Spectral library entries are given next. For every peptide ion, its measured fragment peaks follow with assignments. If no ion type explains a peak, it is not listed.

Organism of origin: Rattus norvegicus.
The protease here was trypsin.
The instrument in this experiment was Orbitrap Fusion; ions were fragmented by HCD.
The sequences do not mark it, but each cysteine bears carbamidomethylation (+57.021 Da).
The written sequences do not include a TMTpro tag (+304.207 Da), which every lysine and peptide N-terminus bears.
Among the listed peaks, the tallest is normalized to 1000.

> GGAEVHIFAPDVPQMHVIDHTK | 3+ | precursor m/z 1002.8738
[209.139,44] "VH-CO internal"
[213.087,70] "PD internal"
[223.155,47] "HI-CO internal"
[226.118,147] "PQ internal"
[237.134,62] "VH internal"
[251.150,61] "HI internal"
[305.214,141] "whole tag"
[312.155,66] "PDV internal"
[357.159,84] "PQM internal"
[368.175,47] "MHV internal"
[428.235,1000] "b(6)++"
[451.320,354] "y(1)"
[484.777,349] "b(7)++"
[490.294,92] "b(3)"
[494.217,105] "PQMH internal"
[552.367,250] "y(2)"
[558.312,235] "b(8)++"
[577.335,48] "y(7)++"
[591.342,77] "a(4)"
[593.286,142] "PQMHV internal"
[593.830,264] "b(9)++"
[619.336,539] "b(4)"
[642.856,54] "y(8)++"
[671.415,63] "y(3)-H2O"
[689.426,384] "y(3)"
[699.870,128] "b(11)++"
[706.370,62] "PQMHVI internal"
[718.405,835] "b(5)"
[749.403,125] "b(12)++"
[755.411,210] "y(10)++"
[804.453,206] "y(4)"
[827.467,95] "a(6)"
[855.463,477] "b(6)"
[910.985,47] "y(13)++"
[917.536,218] "y(5)"
[968.548,232] "b(7)"
[1016.605,129] "y(6)"
[1115.615,170] "b(8)"
[1153.663,105] "y(7)"
[1186.654,174] "b(9)"
[1398.731,113] "b(11)"
[1497.795,49] "b(12)"
[1498.801,54] "b(12) isotope"
[1509.814,128] "y(10)"
ID confidence: near certain

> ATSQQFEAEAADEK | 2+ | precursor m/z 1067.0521
[305.214,545] "whole tag"
[348.155,51] "FEA internal"
[348.256,403] "a(1)"
[376.252,1000] "b(1)"
[449.304,83] "a(2)"
[451.320,835] "y(1)"
[459.287,54] "b(2)-H2O"
[477.299,516] "b(2)"
[546.321,109] "b(3)-H2O"
[562.352,182] "y(2)-H2O"
[564.331,342] "b(3)"
[580.362,976] "y(2)"
[664.394,167] "a(4)"
[674.379,170] "b(4)-H2O"
[692.389,399] "b(4)"
[695.389,569] "y(3)"
[766.427,347] "y(4)"
[792.452,138] "a(5)"
[802.438,48] "b(5)-H2O"
[820.448,790] "b(5)"
[837.464,523] "y(5)"
[939.522,121] "a(6)"
[948.494,68] "y(6)-H2O"
[966.506,286] "y(6)"
[967.516,406] "b(6)"
[1037.542,328] "y(7)"
[1058.044,81] "precursor-H2O++"
[1058.543,139] "precursor-NH3++"
[1079.536,61] "b(7)-NH3"
[1096.559,606] "b(7)"
[1148.578,52] "y(8)-H2O"
[1166.583,150] "y(8)"
[1167.594,303] "b(8)"
[1268.643,50] "a(9)"
[1278.629,56] "b(9)-H2O"
[1296.638,338] "b(9)"
[1313.654,165] "y(9)"
[1367.673,188] "b(10)"
[1438.711,78] "b(11)"
[1536.707,72] "b(12)-NH3"
[1553.741,68] "b(12)"
ID confidence: near certain